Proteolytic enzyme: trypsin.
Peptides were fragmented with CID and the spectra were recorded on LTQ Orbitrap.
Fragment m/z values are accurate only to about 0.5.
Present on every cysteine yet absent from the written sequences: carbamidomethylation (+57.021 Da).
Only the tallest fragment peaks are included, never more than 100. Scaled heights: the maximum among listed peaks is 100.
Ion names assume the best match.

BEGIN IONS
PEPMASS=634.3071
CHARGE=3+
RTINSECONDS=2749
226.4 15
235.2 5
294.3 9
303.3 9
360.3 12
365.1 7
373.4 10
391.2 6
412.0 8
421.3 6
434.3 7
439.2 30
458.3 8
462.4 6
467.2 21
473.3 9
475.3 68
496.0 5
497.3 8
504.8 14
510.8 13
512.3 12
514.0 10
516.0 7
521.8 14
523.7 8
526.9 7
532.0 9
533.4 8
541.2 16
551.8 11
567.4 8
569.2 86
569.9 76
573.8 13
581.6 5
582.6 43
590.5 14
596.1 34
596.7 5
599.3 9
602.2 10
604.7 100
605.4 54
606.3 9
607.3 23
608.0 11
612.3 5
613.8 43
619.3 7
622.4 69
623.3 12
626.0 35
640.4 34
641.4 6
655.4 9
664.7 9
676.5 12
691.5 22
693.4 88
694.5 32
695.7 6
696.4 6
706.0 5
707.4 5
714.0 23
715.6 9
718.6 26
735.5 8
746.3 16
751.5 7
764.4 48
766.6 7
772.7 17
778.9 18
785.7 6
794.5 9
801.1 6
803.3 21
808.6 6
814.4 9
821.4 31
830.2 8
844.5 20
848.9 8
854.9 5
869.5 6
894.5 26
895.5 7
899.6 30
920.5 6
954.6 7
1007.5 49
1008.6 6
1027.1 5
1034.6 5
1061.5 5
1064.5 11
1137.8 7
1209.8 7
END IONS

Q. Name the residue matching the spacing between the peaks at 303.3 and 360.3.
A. The separation is 57.0, consistent with glycine (G) at residue mass 57.0.

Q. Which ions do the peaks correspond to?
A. 303.3 (y2); 360.3 (y3); 458.3 (y4-NH3); 467.2 (b6); 475.3 (y4); 532.0 (b12-H2O²⁺); 569.2 (b13²⁺); 596.1 (b14-H2O²⁺); 604.7 (b14²⁺); 622.4 (y5); 623.3 (y5 13C); 640.4 (b15²⁺); 693.4 (y6); 694.5 (y6 13C); 714.0 (b16²⁺); 764.4 (y7); 803.3 (y16²⁺); 821.4 (y8); 854.9 (b19-H2O²⁺); 894.5 (b11); 895.5 (b11 13C); 1007.5 (y9); 1008.6 (y9 13C)

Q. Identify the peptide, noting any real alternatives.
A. AGPAGLNGGAQWGAAFDGQR (99%)

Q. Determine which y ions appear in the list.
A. y2, y3, y4, y5, y6, y7, y8, y9 and y16.

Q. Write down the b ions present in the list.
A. b6, b11, b13, b14, b15 and b16.